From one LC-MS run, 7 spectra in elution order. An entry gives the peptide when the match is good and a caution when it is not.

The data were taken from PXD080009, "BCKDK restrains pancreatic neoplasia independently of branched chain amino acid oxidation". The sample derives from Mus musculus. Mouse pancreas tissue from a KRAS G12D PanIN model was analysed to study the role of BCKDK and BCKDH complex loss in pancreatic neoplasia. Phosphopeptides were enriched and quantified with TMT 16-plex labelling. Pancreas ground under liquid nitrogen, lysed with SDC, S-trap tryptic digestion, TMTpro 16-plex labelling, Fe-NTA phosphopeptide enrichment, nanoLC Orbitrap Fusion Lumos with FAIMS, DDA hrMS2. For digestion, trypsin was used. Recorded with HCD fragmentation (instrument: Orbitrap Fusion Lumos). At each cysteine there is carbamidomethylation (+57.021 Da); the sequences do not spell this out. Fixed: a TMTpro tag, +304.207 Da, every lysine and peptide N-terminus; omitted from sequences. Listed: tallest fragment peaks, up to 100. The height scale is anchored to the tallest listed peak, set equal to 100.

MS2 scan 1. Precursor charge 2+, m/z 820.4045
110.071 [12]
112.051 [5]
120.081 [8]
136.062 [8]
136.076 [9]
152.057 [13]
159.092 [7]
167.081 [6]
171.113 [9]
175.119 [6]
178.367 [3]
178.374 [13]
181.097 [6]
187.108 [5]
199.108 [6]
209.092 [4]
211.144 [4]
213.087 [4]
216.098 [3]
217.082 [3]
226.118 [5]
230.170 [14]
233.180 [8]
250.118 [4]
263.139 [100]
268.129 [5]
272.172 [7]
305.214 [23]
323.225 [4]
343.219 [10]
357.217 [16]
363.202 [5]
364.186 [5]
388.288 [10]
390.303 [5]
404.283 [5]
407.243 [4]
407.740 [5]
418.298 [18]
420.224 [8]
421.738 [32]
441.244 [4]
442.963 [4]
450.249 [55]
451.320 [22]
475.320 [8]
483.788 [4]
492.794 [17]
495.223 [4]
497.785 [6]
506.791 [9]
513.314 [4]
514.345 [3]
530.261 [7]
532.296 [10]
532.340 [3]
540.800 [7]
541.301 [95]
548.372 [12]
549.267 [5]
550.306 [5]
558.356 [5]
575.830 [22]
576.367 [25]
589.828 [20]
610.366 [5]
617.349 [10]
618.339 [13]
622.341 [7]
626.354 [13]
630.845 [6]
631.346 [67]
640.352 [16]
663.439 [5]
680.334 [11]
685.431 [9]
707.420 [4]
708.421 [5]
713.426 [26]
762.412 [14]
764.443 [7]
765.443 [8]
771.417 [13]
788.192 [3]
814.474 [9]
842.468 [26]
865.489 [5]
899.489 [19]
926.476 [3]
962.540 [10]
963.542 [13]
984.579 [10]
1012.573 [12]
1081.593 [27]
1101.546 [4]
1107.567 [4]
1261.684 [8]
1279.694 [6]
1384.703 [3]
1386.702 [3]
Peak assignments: Imm-H 110.071, Imm-F 120.081, internal-GL 171.113, internal-PT-H2O 181.097, internal-PT 199.108, y2 263.139, cleaved tag 305.214, y3 364.186, a1 390.303, b1 418.298, b6-H2O^2 441.244, b6^2 450.249, b2 475.320, b7-H2O^2 497.785, b7^2 506.791, y5-H3PO4 530.261, b8-H3PO4^2 541.301, a3 548.372, b3-H2O 558.356, b3 576.367, b9-H3PO4^2 589.828, b10-H3PO4^2 640.352, b10-H2O^2 680.334, a4 685.431, b4 713.426, prec-H3PO4^2 771.417, a5 814.474, b5 842.468, b6 899.489, a7 984.579, b7 1012.573, b8-H3PO4 1081.593, b10-H3PO4 1279.694
Best candidate: LGTHEGLS(+79.97)PTPF
Conf.: 99%
Close rivals: nothing close
Mods: phosphorylation on S8
Theoretical neutral mass: 1638.7979 Da
Share of listed intensity explained: 52%
Backbone bonds with an ion: 9 of 11
Protein's organism: Mus musculus

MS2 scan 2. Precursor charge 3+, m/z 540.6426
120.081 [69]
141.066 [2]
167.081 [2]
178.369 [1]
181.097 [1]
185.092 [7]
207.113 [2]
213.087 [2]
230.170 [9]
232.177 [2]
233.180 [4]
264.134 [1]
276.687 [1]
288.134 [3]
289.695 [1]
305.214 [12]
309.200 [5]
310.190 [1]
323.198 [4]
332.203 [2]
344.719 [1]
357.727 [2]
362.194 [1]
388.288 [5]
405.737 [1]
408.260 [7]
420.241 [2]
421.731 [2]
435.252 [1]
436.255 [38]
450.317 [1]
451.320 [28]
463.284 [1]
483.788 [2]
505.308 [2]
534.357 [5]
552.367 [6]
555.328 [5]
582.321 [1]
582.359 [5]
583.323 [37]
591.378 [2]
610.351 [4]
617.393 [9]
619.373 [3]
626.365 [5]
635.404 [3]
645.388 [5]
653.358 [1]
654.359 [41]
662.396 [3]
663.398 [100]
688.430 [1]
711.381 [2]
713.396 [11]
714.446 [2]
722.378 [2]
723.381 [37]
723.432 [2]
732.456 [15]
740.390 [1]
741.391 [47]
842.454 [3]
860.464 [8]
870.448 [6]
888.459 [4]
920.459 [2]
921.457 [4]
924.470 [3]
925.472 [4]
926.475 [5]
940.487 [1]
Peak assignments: Imm-F 120.081, internal-T(-18.01)T-H2O 167.081, internal-PT(-18.01) 181.097, internal-T(-18.01)T 185.092, y2^2 276.687, cleaved tag 305.214, y3-H2O^2 309.200, y4-H2O^2 357.727, a1 408.260, b1 436.255, y1 451.320, y2-H2O 534.357, y2 552.367, a2 555.328, b2 583.323, y3-H2O 617.393, a3 626.365, y3 635.404, b3 654.359, a4 713.396, y4-H2O 714.446, b4-H2O 723.381, y4 732.456, b4 741.391, a5 860.464, b5-H2O 870.448, b5 888.459
Best candidate: MFASFPT(-18.01)TK
Conf.: 85%
Close rivals: nothing close
Mods: dehydration on T7
Theoretical neutral mass: 1618.9038 Da
Share of listed intensity explained: 66%
Backbone bonds with an ion: 8 of 8

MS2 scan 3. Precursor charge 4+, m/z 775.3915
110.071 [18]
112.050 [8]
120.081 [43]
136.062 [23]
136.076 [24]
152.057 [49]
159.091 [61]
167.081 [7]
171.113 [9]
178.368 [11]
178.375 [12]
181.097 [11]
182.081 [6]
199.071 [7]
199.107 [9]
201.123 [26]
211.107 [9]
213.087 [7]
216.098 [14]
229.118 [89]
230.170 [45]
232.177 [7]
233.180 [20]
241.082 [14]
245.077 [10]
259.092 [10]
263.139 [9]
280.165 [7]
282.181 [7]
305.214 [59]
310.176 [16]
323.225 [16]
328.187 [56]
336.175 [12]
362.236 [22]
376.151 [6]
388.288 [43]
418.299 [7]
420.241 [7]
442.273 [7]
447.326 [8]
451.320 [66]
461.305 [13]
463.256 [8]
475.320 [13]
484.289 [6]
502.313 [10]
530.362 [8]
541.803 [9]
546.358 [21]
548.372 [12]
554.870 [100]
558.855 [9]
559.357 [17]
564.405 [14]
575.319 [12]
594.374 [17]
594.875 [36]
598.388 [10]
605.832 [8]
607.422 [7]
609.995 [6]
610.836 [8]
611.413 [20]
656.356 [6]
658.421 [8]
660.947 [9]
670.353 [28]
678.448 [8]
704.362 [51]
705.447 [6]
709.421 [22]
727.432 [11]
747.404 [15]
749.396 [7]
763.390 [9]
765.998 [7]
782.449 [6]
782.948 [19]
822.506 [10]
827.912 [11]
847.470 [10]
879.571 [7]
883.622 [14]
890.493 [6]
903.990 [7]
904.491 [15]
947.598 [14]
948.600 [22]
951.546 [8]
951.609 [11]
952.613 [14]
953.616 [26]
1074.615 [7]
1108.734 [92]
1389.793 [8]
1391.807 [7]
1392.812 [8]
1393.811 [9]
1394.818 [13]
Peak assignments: Imm-F 120.081, Imm-W 159.091, cleaved tag 305.214, b1 420.241, y4 463.256, b3^2 484.289, b4^2 541.803, b5^2 605.832, b6^2 670.353, b7^2 763.390, b8^2 827.912
Best candidate: DKDDQEWESTS(+79.97)PPKPTVF
Conf.: 30%
Close rivals: DKDDQEWES(+79.97)TSPPKPTVF (10%)
The doubt is over which residue is modified.

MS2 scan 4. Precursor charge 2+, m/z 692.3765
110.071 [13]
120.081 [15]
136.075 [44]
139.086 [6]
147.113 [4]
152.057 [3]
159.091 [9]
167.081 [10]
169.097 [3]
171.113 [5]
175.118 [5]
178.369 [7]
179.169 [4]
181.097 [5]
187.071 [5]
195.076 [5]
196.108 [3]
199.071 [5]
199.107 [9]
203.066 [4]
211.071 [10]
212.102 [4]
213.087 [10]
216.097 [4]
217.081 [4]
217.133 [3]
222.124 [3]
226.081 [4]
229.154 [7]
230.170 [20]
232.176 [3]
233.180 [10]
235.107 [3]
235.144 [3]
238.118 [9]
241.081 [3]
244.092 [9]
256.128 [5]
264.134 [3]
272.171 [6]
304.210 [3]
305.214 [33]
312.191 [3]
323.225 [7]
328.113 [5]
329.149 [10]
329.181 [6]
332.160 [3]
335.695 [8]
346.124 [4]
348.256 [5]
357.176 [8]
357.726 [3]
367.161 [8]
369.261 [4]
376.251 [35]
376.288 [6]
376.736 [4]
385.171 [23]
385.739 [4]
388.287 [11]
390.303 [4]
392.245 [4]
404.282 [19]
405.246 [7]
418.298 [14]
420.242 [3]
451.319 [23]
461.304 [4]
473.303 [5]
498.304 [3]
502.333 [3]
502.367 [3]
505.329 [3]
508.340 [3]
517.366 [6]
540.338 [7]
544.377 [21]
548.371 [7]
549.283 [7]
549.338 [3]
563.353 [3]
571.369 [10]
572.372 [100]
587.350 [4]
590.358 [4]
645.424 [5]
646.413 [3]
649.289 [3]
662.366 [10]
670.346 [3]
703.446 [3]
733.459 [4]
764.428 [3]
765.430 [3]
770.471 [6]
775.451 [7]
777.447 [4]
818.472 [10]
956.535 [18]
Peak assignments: Imm-F 120.081, Imm-Y 136.075, internal-PTG-H2O 238.118, internal-PTG 256.128, cleaved tag 305.214, y2 329.149, a1 348.256, b1 376.251, internal-PTGE 385.171, b2 473.303, a3 544.377, b3 572.372, b5 770.471, b7 956.535
Best candidate: APVPTGEVYF
Conf.: 98%
Close rivals: nothing close
Mods: only the fixed ones
Theoretical neutral mass: 1382.7407 Da
Share of listed intensity explained: 40%
Backbone bonds with an ion: 6 of 9
Protein's organism: Mus musculus

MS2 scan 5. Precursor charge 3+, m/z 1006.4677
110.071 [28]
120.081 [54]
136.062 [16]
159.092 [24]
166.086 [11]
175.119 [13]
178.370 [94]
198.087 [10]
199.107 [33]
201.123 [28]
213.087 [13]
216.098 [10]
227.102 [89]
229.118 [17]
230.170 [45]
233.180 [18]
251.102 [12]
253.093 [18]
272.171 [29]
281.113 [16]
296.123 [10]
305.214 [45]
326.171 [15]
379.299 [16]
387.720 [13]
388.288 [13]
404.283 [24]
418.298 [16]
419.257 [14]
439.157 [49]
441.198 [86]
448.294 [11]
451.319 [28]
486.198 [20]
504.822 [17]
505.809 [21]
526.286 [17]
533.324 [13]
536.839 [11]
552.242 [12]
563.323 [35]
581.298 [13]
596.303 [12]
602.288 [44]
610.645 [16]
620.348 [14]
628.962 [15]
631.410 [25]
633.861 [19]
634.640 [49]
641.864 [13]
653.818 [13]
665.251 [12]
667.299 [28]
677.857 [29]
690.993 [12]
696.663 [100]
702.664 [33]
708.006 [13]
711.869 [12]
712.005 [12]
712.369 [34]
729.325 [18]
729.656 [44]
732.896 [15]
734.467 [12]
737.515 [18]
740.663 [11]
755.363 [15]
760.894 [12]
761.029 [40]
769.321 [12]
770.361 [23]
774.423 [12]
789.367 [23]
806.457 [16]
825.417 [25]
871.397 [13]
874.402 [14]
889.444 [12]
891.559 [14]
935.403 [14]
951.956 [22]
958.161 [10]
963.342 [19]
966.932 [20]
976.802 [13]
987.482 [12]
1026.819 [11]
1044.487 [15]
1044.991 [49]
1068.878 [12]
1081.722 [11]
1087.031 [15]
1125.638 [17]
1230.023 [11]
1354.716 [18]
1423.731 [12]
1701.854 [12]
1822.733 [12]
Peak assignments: Imm-H 110.071, Imm-F 120.081, y1 166.086, cleaved tag 305.214, b3^2 448.294, b4^2 505.809, b5^2 563.323, b7^2 620.348, b8^2 677.857, b9-H3PO4^2 712.369, b1 737.515, b10-H3PO4^2 760.894, b11-H3PO4^2 825.417, b11^2 874.402, b15-H3PO4^2 1044.487, b5 1125.638, b8 1354.716, b9-H3PO4 1423.731
Best candidate: KASDDGGDS(+79.97)PEHDADIPEVDLF
Conf.: 98%
Close rivals: nothing close
Mods: phosphorylation on S9
Theoretical neutral mass: 3016.3836 Da
Share of listed intensity explained: 19%
Backbone bonds with an ion: 8 of 21
Protein's organism: Mus musculus

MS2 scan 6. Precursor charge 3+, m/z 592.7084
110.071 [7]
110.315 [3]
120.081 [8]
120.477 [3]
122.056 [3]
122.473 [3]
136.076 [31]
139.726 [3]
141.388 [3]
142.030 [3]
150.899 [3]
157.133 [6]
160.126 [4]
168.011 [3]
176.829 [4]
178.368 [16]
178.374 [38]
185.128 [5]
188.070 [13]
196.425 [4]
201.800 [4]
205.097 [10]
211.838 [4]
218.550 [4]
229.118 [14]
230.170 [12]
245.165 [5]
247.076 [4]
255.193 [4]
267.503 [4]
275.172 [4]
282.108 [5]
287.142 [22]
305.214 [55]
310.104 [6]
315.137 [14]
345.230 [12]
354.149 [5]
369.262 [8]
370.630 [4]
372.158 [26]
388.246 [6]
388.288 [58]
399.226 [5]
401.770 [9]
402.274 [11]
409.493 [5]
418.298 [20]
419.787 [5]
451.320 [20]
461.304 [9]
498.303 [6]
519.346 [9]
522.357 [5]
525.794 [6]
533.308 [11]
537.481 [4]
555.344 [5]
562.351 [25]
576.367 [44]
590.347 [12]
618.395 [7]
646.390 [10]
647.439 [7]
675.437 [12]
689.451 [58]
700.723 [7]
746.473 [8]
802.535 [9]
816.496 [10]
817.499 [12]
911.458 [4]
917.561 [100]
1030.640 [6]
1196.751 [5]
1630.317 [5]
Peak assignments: cleaved tag 305.214, internal-GLLD 399.226, b1 418.298, y1 451.320, b2 519.346, y2 562.351, b3 576.367, y3 675.437, b4 689.451, y4 746.473, b5 802.535, b6 917.561, b7 1030.640, b9-H2O 1196.751
Best candidate: LTGLLDLALE(-18.01)K
Conf.: 90%
Close rivals: nothing close
Mods: dehydration on E10
Theoretical neutral mass: 1775.1054 Da
Share of listed intensity explained: 41%
Backbone bonds with an ion: 10 of 10

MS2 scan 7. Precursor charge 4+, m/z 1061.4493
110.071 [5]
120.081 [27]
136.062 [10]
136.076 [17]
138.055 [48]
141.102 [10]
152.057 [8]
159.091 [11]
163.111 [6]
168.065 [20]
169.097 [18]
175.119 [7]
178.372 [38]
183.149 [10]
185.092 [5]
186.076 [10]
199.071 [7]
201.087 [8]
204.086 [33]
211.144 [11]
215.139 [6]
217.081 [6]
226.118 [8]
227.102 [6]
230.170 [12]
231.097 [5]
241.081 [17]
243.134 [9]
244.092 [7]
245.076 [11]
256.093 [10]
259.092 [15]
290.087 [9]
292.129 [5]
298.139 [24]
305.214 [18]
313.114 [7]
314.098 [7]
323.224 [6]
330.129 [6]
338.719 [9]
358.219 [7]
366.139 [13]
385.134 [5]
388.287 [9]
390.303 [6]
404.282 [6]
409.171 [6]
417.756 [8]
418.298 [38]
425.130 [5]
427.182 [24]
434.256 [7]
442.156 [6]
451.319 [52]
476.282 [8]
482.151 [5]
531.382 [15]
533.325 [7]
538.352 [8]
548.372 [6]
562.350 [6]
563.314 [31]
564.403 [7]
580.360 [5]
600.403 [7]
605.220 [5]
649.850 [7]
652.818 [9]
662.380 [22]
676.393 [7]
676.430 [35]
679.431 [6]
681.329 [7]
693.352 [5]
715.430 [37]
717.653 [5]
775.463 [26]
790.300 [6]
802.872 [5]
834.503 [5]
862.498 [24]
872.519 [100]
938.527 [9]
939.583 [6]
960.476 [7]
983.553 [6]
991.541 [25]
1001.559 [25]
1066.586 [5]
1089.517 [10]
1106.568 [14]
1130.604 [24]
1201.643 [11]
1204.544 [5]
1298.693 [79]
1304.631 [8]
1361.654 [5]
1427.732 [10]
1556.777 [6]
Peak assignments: Imm-F 120.081, Imm-Y 136.076, internal-PA-CO 141.102, internal-PA 169.097, y1 175.119, internal-PL-CO 183.149, internal-AE 201.087, internal-PL 211.144, internal-IT 215.139, internal-ED-CO 217.081, internal-EP 227.102, internal-EE-CO 231.097, internal-EE-H2O 241.081, internal-EL 243.134, internal-NE 244.092, internal-ED 245.076, internal-EE 259.092, internal-GAY 292.129, internal-EPA 298.139, cleaved tag 305.214, internal-AEE 330.129, a1 390.303, b1 418.298, internal-EEPA 427.182, y4 476.282, b2 531.382, y5 563.314, b3-H3PO4 600.403, y12^2 649.850, y6 662.380, b4-H3PO4 715.430, y7 775.463, b5-H3PO4 862.498, y8 872.519, b5 960.476, y9-H2O 983.553, b6-H3PO4 991.541, y9 1001.559, b6 1089.517, b7-H3PO4 1106.568, y10 1130.604, y11 1201.643, b7 1204.544, y12 1298.693, y13 1427.732, y14 1556.777
Best candidate: LIS(+79.97)DFEDT(+79.97)DGEGGAYT(+79.97)DNELEEPAEEPLVSSITR
Conf.: 40%
Close rivals: LIS(+79.97)DFEDTDGEGGAY(+79.97)T(+79.97)DNELEEPAEEPLVSSITR (30%); LIS(+79.97)DFEDT(+79.97)DGEGGAY(+79.97)TDNELEEPAEEPLVSSITR (25%)
The doubt is over which residue is modified.
Protein's organism: Mus musculus